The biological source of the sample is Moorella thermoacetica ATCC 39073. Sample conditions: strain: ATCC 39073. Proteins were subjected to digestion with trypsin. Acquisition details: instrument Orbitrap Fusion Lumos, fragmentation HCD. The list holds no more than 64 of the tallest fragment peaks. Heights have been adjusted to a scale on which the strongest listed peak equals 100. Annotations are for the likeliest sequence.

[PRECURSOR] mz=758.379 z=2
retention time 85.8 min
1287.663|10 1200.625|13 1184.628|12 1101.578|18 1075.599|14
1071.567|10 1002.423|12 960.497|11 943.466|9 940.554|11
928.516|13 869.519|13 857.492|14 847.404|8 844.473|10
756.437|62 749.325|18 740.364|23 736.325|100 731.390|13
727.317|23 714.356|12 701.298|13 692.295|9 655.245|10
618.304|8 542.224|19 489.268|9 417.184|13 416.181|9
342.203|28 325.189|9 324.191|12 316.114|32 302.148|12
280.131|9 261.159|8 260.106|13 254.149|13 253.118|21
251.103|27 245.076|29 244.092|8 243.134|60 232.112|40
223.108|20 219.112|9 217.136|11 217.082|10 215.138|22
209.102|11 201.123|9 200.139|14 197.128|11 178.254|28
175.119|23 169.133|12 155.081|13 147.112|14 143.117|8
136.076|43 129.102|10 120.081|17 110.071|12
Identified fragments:
129.102: y1-H2O
147.112: y1
217.082: a2
245.076: b2
316.114: b3
489.268: y4
618.304: y5
655.245: b6-NH3
714.356: y6-NH3
731.390: y6
844.473: y7
1101.578: y9
Peptide call: DEAVEQLLEENVK - secure, 99%
Explained intensity: 16%; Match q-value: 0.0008; Measured neutral mass: 1514.743 Da; Cleavage: one end was not made by the enzyme; Stretches of unproven order: D1-E2, E5-Q6, E10-V12